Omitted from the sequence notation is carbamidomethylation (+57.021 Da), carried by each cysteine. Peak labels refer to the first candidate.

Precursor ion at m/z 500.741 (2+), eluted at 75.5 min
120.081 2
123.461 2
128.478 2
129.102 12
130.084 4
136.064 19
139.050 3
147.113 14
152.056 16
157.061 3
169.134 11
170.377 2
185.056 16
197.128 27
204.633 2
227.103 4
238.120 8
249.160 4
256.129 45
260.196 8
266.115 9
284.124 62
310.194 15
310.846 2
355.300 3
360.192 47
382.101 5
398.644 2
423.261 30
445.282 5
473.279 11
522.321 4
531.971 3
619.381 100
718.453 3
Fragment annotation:
147.113  y(1)
260.196  y(2)
423.261  y(3)
619.381  y(5)
310.194  y(5)²⁺
718.453  y(6)
382.101  b(3)
129.102  y(1)-H2O
130.084  y(1)-NH3
185.056  b(2)-H3PO4
284.124  b(3)-H3PO4
169.134  int(VP-CO)
197.128  int(VP)
360.192  int(PVY)
473.279  int(PVYL)
Proposed sequence: S[Phospho]DVPVYLK - near certain
Molecular formula: C43H70N9O16P | Monoisotopic mass: 999.4678 Da | Share of listed intensity explained: 73% | Source protein: Centrosomal protein of 170 kDa (CEP170, Q5SW79) | Location: 359-366 | Taxon: Homo sapiens | Observed mass: 999.467 Da

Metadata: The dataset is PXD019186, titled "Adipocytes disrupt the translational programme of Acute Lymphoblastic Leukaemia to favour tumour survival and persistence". Organism: Homo sapiens. Sample conditions: strain: Nalm-6; material: leukaemia cells isolated from co-culture; health: acute lymphoblastic leukaemia; medium: RPMI 1640 with 10% FBS; extract: phosphopeptides (TiO2 enrichment). The proteins were cleaved with trypsin. The peptides were measured on Q Exactive.